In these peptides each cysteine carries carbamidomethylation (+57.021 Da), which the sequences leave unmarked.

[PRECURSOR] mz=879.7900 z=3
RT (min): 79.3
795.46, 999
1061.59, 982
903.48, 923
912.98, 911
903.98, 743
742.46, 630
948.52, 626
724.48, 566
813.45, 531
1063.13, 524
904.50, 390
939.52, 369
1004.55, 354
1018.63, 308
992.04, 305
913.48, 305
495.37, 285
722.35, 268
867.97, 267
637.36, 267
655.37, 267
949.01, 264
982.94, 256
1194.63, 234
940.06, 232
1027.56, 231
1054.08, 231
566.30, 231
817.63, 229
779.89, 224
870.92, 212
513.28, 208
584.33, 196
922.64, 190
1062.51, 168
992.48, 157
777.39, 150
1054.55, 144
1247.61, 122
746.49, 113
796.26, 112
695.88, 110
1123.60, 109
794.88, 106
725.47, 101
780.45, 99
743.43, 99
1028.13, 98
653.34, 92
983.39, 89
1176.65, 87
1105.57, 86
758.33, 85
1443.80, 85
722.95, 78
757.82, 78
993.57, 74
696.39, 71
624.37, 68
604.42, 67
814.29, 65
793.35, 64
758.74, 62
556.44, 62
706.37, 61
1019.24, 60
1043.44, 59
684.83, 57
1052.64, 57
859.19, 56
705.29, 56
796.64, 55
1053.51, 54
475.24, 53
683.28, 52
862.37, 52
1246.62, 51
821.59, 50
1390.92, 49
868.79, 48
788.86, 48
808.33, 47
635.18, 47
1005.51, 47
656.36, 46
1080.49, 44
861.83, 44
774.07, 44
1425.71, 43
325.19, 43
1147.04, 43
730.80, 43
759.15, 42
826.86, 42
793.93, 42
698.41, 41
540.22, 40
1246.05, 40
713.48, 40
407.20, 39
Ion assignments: 475.24 y4, 604.42 y5 +E, 705.29 y6 +T, 903.48 y8 +PT, 1004.55 y9 +T, 1061.59 y10 +G, 1247.61 y12 +SV, 624.37 y12++, 1443.80 y14 +PV, 722.35 y14++, 758.33 y15++ +A, 793.35 y16++ +A, 912.98 y19++ +PAA, 948.52 y20++ +A, 992.04 y21++ +S, 1027.56 y22++ +A, 1063.13 y23++ +A, 513.28 b6, 584.33 b7 +A, 655.37 b8 +A, 742.46 b9 +S, 813.45 b10 +A, 1052.64 b13 +PAA, 1123.60 b14 +A, 1194.63 b15 +A, 1390.92 b17 +PV, 695.88 b17++, 817.63 b20++ +SVG, 867.97 b21++ +T, 1043.44 y10-H2O, 1425.71 y14-H2O, 1054.08 y23-H2O++, 495.37 b6-H2O, 566.30 b7-H2O, 724.48 b9-H2O, 795.46 b10-H2O, 1176.65 b15-H2O, 637.36 b8-H2O or b16-H2O++, 656.36 b8 M+1, 725.47 b9-H2O M+1, 743.43 b9 M+1, 814.29 b10 M+1, 1005.51 y9 M+1, 1062.51 y10 M+1
Best hit: GVVASVAASAPAAAAPVSVGTPTTEEQAK
How sure: 0.99
Close rivals: none in contention
Chemical formula: C113H189N31O41
Calculated mass: 2636.3657 Da
Backbone bonds with an ion: 15 of 28
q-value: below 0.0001
Source protein: Uncharacterized protein (AB1Y20_006773, A0AB34IZA0)
Protein positions: 99-127
Taxon: Prymnesium parvum
Residues whose order the peaks leave open: G1-V6, P11-A13, P16-V17, S18-V19, P22-T23, E26-K29

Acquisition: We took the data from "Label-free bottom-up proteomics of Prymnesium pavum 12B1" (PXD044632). Organism: Prymnesium parvum. Conditions of this sample: strain: 12B1; material: lyophilized cell pellet; extract: tryptic peptides (urea/SDS lysate). The peptides come from proteins digested with trypsin. Fragmentation: CID; instrument: Orbitrap Fusion. Fragment tolerance: 0.5 m/z.